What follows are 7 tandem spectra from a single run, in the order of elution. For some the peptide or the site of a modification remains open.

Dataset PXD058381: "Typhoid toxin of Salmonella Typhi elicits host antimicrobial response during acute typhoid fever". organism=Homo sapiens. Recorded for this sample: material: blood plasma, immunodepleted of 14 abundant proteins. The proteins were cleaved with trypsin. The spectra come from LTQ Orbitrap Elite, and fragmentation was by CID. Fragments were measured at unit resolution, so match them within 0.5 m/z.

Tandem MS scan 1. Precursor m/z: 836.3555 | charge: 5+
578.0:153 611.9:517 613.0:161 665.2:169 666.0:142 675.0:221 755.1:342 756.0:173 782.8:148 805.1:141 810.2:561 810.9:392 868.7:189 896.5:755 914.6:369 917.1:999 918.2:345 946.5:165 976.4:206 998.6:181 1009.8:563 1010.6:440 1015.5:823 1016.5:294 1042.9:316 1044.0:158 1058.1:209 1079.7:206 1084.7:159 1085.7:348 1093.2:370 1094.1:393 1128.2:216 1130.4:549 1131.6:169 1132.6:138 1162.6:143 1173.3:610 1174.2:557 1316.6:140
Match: YNSC[Carbamidomethyl]APAC[Carbamidomethyl]QVTC[Carbamidomethyl]QHPEPLAC[Carbamidomethyl]PVQC[Carbamidomethyl]VEGC[Carbamidomethyl]HAHC[Carbamidomethyl]PPGK at M+1
Conf.: 60%
Peak annotations: 675.0 y12^2, 755.1 y13^2, 868.7 y15^2, 917.1 y16^2, 1009.8 y26^3, 1093.2 b19^2, 1173.3 b20^2

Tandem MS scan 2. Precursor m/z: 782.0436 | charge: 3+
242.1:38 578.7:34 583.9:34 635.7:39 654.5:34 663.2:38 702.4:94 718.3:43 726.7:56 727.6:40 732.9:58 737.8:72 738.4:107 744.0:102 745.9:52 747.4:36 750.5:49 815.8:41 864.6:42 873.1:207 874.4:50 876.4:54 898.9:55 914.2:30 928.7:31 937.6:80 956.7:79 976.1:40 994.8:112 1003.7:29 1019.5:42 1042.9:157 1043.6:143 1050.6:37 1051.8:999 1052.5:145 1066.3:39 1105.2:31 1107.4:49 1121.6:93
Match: LQNNENNISC[Carbamidomethyl]VERGWSTPPK at M+1
Conf.: 85%
Share of listed intensity explained: 56%; Bond coverage: 8 of 19
Peak annotations: 242.1 b2, 578.7 y10^2, 702.4 y12^2, 738.4 y19-18^3 or y19-17^3, 744.0 y19^3, 873.1 y15^2, 937.6 y16^2, 994.8 y17^2, 1042.9 y18-18^2 or y18-17^2, 1050.6 b18^2, 1051.8 y18^2

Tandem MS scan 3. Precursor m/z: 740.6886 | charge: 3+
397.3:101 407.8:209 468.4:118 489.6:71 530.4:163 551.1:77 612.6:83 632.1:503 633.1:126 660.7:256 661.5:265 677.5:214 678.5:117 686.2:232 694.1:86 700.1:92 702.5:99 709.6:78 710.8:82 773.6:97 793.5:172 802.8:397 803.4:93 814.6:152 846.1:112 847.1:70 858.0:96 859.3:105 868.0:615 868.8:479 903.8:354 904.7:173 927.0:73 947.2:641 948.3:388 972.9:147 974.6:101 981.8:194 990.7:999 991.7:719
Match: [Formyl]-IVSSAMEPDREYHFGQAVR
Conf.: 80%
Peak annotations: 397.3 b4-18, 407.8 y7^2, 468.4 b5-18, 489.6 y8^2, 530.4 y5, 632.1 y10^2, 677.5 y6, 678.5 y6 M+1, 802.8 y13^2, 814.6 y7, 846.1 b14^2, 868.0 y14^2, 903.8 y15^2, 947.2 y16^2, 990.7 y17^2

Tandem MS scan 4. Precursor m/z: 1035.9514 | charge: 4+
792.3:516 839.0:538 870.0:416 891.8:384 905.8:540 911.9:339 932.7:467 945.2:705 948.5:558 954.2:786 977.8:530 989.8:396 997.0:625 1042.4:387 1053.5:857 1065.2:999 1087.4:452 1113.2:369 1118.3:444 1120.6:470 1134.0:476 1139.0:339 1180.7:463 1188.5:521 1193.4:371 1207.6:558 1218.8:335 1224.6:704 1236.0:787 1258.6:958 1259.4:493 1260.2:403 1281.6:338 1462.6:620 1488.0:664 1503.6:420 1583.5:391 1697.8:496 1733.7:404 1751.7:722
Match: QLYDHMIDDSMIC[Carbamidomethyl]AGNLQKPGQDTC[Carbamidomethyl]QGDSGGPLTC[Carbamidomethyl]EK at M+1
Conf.: 30%
Other candidates: QLYDHMIDDSMIC[Carbamidomethyl]AGNLQKPGQDTC[Carbamidomethyl]Q[Deamidated]GDSGGPLTC[Carbamidomethyl]EK - 25%; QLYDHMIDDSMIC[Carbamidomethyl]AGNLQKPGQ[Deamidated]DTC[Carbamidomethyl]QGDSGGPLTC[Carbamidomethyl]EK - 20%; QLYDHMIDDSMIC[Carbamidomethyl]AGNLQ[Deamidated]KPGQDTC[Carbamidomethyl]QGDSGGPLTC[Carbamidomethyl]EK - 5%
From protein: Factor VII-activating protease (HABP2, Q14520)
Peak annotations (first sequence): 948.5 y9, 954.2 y18^2, 1042.4 y29^3, 1053.5 b18^2, 1113.2 b30^3, 1120.6 y11, 1139.0 y21^2, 1258.6 b22^2, 1462.6 b12

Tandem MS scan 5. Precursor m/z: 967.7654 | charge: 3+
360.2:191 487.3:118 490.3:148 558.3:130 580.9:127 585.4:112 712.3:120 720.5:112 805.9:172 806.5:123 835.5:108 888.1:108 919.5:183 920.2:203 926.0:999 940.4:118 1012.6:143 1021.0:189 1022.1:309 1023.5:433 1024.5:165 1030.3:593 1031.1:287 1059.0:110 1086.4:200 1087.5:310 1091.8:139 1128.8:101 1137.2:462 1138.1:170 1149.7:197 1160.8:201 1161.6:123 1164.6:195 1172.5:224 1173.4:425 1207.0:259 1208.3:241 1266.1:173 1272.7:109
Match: [Formyl]-VPFDAATLHTSTAMAAQHGMDDDGTGQK
Conf.: 35%
Peak annotations: 487.3 b4, 490.3 y5, 558.3 b5, 580.9 y11^2, 712.3 b7-18, 720.5 y7, 805.9 y24^3, 835.5 y8, 940.4 b18^2, 1023.5 y10, 1024.5 y10 M+1, 1030.3 y20^2, 1086.4 y21^2, 1091.8 b21^2, 1137.2 y22^2, 1160.8 y11, 1161.6 y11 M+1, 1172.5 y23^2, 1207.0 b23^2, 1208.3 y24^2

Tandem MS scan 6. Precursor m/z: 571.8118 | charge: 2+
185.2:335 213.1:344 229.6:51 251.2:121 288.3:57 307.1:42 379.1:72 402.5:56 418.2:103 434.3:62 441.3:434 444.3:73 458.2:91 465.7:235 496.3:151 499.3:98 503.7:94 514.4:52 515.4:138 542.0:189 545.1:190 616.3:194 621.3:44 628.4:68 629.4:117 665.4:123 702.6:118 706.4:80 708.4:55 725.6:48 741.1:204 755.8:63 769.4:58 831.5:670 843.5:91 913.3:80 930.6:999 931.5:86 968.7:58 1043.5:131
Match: [Formyl]-VGDTLNLNLR
Conf.: 80%
Peak annotations: 185.2 b2, 288.3 y2, 496.3 b5-18, 499.3 y9-18^2, 514.4 b5, 515.4 y4, 628.4 b6, 629.4 y5, 725.6 y6-17, 843.5 y7, 968.7 b9

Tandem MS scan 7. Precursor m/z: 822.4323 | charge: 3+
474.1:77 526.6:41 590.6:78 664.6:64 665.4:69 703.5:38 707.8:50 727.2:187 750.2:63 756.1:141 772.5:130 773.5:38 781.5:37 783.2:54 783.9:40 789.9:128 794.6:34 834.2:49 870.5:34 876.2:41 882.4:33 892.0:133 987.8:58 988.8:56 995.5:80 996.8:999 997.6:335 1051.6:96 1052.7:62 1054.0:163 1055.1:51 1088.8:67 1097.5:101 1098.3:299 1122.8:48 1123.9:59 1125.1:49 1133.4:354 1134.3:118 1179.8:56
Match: unassigned